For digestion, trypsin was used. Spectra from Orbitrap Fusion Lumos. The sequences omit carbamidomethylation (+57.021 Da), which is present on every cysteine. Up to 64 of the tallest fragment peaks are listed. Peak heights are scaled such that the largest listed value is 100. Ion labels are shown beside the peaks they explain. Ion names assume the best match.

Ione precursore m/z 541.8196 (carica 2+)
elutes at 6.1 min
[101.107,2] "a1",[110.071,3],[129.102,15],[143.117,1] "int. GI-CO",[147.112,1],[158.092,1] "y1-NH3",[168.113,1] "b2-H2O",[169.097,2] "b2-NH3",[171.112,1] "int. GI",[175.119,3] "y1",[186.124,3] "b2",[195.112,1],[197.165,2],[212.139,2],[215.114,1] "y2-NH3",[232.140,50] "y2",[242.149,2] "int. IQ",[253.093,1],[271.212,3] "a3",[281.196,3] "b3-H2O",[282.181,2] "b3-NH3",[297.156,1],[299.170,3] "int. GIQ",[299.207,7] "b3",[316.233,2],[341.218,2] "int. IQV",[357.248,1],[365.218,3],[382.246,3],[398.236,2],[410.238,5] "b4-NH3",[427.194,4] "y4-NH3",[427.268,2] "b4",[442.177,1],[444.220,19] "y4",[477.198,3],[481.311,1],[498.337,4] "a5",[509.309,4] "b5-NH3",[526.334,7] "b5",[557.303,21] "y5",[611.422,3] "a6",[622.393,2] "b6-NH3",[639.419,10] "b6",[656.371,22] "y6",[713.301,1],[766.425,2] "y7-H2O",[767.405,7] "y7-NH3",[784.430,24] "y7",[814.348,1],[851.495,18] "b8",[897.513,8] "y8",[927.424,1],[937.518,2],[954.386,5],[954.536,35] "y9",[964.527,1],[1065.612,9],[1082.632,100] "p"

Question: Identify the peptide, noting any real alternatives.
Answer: KGIQVLPDGR, very strong, 99%